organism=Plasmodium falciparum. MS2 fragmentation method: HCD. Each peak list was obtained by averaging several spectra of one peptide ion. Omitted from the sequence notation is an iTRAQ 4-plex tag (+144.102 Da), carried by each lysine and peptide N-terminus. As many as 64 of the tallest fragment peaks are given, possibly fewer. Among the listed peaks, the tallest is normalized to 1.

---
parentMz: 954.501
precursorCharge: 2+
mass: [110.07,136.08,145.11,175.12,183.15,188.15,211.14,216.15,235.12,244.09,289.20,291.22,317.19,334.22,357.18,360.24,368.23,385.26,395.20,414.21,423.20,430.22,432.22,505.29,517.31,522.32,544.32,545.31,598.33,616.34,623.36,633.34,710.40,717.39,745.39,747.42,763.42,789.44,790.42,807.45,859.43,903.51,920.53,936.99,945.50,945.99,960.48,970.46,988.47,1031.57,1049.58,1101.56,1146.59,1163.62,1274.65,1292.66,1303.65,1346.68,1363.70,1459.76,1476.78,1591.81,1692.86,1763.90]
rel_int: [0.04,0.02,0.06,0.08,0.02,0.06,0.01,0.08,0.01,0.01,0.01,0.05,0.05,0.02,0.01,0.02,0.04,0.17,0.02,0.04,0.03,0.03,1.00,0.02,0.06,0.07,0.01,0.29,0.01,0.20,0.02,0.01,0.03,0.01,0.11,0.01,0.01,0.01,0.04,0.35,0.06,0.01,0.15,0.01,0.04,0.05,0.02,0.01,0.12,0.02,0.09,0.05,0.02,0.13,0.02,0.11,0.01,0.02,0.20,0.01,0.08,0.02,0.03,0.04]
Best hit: ATDIAENELPSTHPIR (prob. 99%)
Calculated monoisotopic mass: 1906.9870 Da
Share of listed intensity explained: 94%
From protein: 14-3-3 protein I (14-3-3I, C0H4V6)
Assignments:
175.12	y1
385.26	y3
522.32	y4
623.36	y5
710.40	y6
807.45	y7
920.53	y8
1049.58	y9
1163.62	y10
1292.66	y11
1363.70	y12
1476.78	y13
1591.81	y14
1692.86	y15
216.15	b1
317.19	b2
432.22	b3
545.31	b4
616.34	b5
745.39	b6
859.43	b7
988.47	b8
1101.56	b9
368.23	y3-NH3
505.29	y4-NH3
789.44	y7-H2O
790.42	y7-NH3
903.51	y8-NH3
1031.57	y9-H2O
1146.59	y10-NH3
1274.65	y11-H2O
1346.68	y12-NH3
1459.76	y13-NH3
414.21	b3-H2O
598.33	b5-H2O
970.46	b8-H2O
188.15	a1
289.20	a2
517.31	a4
717.39	a6
960.48	a8
945.50	p-H2O²⁺
945.99	p-NH3²⁺
183.15	LP-CO internal
211.14	LP internal
235.12	HP internal
244.09	EN internal
357.18	NEL internal
423.20	PSTH internal
633.34	PSTHPI internal
110.07	Imm-H
145.11	whole tag